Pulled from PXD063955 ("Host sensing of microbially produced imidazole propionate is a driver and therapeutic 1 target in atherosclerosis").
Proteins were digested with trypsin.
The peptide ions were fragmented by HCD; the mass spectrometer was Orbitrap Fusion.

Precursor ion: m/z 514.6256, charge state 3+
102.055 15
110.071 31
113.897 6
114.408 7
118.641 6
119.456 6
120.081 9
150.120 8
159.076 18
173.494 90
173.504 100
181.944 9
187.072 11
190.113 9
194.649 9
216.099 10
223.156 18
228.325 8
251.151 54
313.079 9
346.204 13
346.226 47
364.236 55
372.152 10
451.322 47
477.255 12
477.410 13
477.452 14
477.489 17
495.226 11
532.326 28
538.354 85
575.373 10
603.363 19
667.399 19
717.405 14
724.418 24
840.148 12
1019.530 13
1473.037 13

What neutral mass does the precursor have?
Computed: 1540.855 Da. Method: (m/z − 1.00728) × 3.

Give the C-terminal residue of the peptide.
Lysine, K.

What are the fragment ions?
102.055 = immonium E, 110.071 = immonium H, 159.076 = internal TG, 187.072 = internal GE, 216.099 = internal NT, 223.156 = a2, 251.151 = b2, 346.226 = b3-H2O, 364.236 = b3, 451.322 = y1, 532.326 = b5, 538.354 = y2, 603.363 = b6, 667.399 = y3, 717.405 = b7, 724.418 = y4

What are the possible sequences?
HLIPAANTGESK[TMTpro], near certain, 99%

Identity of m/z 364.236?
m/z: 364.236 | Ion: b3 | Description: the first 3 residues (HLI), charge 1+

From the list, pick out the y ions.
y1, y2, y3 and y4.

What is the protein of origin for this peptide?
14-3-3 protein epsilon (Ywhae, P62259), residues 107 to 118.

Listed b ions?
b2, b3, b5, b6 and b7.